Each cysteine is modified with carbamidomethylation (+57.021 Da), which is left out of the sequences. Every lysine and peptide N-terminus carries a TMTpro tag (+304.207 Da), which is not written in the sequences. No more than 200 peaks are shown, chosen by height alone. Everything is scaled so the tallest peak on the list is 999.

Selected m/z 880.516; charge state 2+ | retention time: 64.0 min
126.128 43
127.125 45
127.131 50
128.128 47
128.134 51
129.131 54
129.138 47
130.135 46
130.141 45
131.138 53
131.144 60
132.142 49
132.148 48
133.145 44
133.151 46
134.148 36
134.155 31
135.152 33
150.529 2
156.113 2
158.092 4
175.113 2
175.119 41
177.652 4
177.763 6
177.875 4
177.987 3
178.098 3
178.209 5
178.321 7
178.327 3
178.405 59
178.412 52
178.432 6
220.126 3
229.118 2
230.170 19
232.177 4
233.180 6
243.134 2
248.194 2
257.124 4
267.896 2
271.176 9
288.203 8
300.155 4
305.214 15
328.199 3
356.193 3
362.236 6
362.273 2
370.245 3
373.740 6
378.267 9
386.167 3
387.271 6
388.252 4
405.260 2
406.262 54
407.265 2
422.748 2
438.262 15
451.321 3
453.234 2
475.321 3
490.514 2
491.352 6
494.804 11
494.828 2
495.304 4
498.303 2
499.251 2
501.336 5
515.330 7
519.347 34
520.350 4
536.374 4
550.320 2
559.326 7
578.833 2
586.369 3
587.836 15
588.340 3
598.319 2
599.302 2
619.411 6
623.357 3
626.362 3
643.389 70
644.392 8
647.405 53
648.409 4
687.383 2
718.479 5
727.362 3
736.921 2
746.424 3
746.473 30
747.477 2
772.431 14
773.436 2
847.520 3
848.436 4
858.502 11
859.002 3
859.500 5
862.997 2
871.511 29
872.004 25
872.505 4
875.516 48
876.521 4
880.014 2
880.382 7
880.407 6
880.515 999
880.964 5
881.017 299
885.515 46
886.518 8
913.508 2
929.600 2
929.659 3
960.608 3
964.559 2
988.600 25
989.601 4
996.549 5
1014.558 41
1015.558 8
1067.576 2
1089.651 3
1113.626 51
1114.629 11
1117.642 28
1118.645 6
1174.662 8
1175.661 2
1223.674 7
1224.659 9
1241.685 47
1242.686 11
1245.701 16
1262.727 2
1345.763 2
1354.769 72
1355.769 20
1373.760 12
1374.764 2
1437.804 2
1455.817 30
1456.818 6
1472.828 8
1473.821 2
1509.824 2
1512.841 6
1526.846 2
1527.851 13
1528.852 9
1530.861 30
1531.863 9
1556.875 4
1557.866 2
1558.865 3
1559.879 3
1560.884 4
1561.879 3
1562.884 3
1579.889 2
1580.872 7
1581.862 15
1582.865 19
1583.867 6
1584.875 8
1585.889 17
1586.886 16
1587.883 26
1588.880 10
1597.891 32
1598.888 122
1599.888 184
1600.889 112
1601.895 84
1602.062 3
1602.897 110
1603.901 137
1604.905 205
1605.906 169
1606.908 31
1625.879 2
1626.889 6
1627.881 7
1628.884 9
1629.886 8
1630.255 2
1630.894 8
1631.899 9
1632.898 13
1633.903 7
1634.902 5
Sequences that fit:
- TLQVELEGAQVLR (prob. 0.99)
Elemental formula: C71[13C]7H135N19[15N]2O24 | Intensity explained: 62% | Cleavages seen: 12 of 12 | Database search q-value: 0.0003
Fragment assignments:
tag reporter: 126.128
tag reporter: 127.125
tag reporter: 127.131
tag reporter: 128.128
tag reporter: 128.134
tag reporter: 129.131
tag reporter: 129.138
tag reporter: 130.135
tag reporter: 130.141
tag reporter: 131.138
tag reporter: 131.144
tag reporter: 132.142
tag reporter: 132.148
tag reporter: 133.145
tag reporter: 133.151
tag reporter: 134.148
tag reporter: 134.155
tag reporter: 135.152
y1-NH3: 158.092
y1: 175.119
internal-VE: 229.118
internal-EL: 243.134
internal-GAQ: 257.124
y2-NH3: 271.176
y2: 288.203
internal-LEG: 300.155
intact tag: 305.214
internal-GAQV: 356.193
y3-NH3: 370.245
a1: 378.267
internal-EGAQ: 386.167
y3: 387.271
b1: 406.262
b1 13C: 407.265
a2: 491.352
y4-NH3: 498.303
b2-H2O: 501.336
y4: 515.330
b2: 519.347
b2 13C: 520.350
y5: 586.369
a3: 619.411
y6-NH3: 626.362
y6: 643.389
y6 13C: 644.392
b3: 647.405
b3 13C: 648.409
a4: 718.479
b4: 746.473
b4 13C: 747.477
y7: 772.431
y7 13C: 773.436
a5: 847.520
precursor-H2O++: 871.511
precursor-H2O++ 13C: 872.004
precursor-H2O++ 13C2: 872.505
b5: 875.516
b5 13C: 876.521
precursor++: 880.515
precursor++ 13C: 881.017
y8: 885.515
y8 13C: 886.518
a6: 960.608
b6: 988.600
b6 13C: 989.601
y9-H2O: 996.549
y9: 1014.558
y9 13C: 1015.558
a7: 1089.651
y10: 1113.626
y10 13C: 1114.629
b7: 1117.642
b7 13C: 1118.645
b8: 1174.662
b8 13C: 1175.661
y11-H2O: 1223.674
y11-NH3: 1224.659
y11: 1241.685
y11 13C: 1242.686
b9: 1245.701
a10: 1345.763
y12: 1354.769
y12 13C: 1355.769
b10: 1373.760
b10 13C: 1374.764
b11: 1472.828
b11 13C: 1473.821

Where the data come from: The sample analysed here came from Homo sapiens. Sample conditions: strain: HCT116; material: cell lysate; extract: soluble fraction after 48-58 °C heat gradient; multiplexed treatments: water control, O-acetyl-ADP-ribose, ADP-ribose, nicotinamide, NAD, AMP (1 mM each). The sample was digested using trypsin. Instrument used: Orbitrap Fusion Lumos. Fragmentation used: HCD.